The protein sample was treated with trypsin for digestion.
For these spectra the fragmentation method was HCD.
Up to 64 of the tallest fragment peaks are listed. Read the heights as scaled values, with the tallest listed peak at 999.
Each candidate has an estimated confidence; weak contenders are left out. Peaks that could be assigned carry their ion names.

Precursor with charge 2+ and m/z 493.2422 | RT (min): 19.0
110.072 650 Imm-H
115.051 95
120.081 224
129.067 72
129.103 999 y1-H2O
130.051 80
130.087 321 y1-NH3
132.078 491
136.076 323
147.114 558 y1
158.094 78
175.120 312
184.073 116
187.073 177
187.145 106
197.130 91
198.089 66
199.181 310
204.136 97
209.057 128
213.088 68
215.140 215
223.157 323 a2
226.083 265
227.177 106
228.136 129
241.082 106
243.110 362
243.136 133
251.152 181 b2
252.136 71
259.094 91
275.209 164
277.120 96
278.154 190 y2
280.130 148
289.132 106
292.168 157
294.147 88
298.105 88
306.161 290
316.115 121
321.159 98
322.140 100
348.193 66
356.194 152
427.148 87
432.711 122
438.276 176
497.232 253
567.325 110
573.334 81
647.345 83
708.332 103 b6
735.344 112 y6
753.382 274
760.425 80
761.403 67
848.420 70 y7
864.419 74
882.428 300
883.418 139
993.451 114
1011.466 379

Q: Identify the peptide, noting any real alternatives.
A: HINLDDMK
ID confidence: probable
Lower-ranked matches: none in contention

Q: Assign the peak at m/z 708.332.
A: The ion at m/z 708.332 is b6, corresponding to the first 6 residues (HINLDD), charge 1+.

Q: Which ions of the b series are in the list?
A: b2 and b6.